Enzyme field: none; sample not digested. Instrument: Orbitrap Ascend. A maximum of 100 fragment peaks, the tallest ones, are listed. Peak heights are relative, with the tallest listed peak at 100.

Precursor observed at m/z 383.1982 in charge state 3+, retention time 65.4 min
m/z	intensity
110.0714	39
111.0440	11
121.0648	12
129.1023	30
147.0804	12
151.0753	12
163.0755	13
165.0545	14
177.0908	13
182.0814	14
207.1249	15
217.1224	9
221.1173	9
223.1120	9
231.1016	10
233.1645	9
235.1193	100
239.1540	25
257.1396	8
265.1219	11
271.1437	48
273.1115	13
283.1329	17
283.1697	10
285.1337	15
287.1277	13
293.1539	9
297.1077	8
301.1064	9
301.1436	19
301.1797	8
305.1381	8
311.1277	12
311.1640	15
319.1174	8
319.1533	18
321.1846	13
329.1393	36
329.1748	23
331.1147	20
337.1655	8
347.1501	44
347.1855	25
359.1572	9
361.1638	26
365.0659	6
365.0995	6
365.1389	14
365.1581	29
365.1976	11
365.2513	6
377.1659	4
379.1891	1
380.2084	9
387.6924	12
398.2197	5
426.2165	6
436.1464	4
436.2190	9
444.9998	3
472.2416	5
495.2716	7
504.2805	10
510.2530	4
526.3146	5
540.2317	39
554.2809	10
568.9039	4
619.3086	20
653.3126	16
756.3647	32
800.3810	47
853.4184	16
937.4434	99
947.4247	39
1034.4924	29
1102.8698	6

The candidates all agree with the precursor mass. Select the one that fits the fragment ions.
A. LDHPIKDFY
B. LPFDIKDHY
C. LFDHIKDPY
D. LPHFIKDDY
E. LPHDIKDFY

(D)

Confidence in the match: confident, 99%
Interpreted peaks: 937.4434 (y7), 800.3810 (y6), 110.0714 (imm. H), 540.2317 (y4), 1034.4924 (y8), 653.3126 (y5), 182.0814 (y1), 504.2805 (internal FIKD), 359.1572 (internal KDD), 297.1077 (y2), 495.2716 (b4), 526.3146 (internal HFIK), 398.2197 (internal HFI), 472.2416 (internal IKDD)